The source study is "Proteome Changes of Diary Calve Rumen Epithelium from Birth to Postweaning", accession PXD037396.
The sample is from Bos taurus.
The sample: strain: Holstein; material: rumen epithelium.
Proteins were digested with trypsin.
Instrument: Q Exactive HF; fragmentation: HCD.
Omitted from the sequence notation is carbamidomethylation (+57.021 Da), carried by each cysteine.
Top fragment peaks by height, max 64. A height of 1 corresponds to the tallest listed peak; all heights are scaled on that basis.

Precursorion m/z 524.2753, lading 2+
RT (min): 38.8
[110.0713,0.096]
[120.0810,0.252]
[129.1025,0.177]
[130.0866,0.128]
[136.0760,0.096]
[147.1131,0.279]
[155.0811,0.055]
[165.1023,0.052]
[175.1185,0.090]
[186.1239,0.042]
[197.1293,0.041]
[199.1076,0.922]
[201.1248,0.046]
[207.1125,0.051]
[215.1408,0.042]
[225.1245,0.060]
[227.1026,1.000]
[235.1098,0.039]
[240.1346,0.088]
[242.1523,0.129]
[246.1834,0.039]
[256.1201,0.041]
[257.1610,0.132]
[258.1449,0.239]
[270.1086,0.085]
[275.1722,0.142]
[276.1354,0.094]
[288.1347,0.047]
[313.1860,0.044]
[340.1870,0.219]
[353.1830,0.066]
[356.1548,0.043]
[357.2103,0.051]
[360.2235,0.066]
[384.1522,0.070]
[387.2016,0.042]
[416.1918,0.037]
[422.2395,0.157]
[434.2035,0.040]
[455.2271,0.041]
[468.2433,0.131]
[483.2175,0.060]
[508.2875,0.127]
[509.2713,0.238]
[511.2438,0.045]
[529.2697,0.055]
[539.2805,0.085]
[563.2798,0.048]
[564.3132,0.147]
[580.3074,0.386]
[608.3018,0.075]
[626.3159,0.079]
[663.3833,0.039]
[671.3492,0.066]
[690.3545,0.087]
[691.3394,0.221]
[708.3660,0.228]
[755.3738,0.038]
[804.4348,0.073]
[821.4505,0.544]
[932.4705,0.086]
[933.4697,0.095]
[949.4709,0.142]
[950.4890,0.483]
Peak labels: 120.0810: F immonium; 129.1025: y1-H2O; 130.0866: y1-NH3; 147.1131: y1; 199.1076: a2; 207.1125: internal SF-CO; 227.1026: b2; 235.1098: internal SF; 257.1610: y2-H2O; 258.1449: y2-NH3; 275.1722: y2; 276.1354: internal FQ; 313.1860: internal LQA; 340.1870: b3; 422.2395: y3; 434.2035: internal QASF; 468.2433: b4; 509.2713: y4; 539.2805: b5; 563.2798: y5-NH3; 580.3074: y5; 608.3018: b6-H2O; 626.3159: b6; 690.3545: y6-H2O; 691.3394: y6-NH3; 708.3660: y6; 755.3738: b7-H2O; 821.4505: y7; 933.4697: y8-NH3; 950.4890: y8
Candidates:
  PELQASFQK: 99%
Modifications: none; Elemental formula: C47H74N12O15; Precursor mass error: -3.4 ppm; Intensity explained: 74%; Bond coverage: 8 of 8; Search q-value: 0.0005; Measured neutral mass: 1046.536 Da; Peptide ends: one end was not made by the enzyme; Order not shown by the fragments: none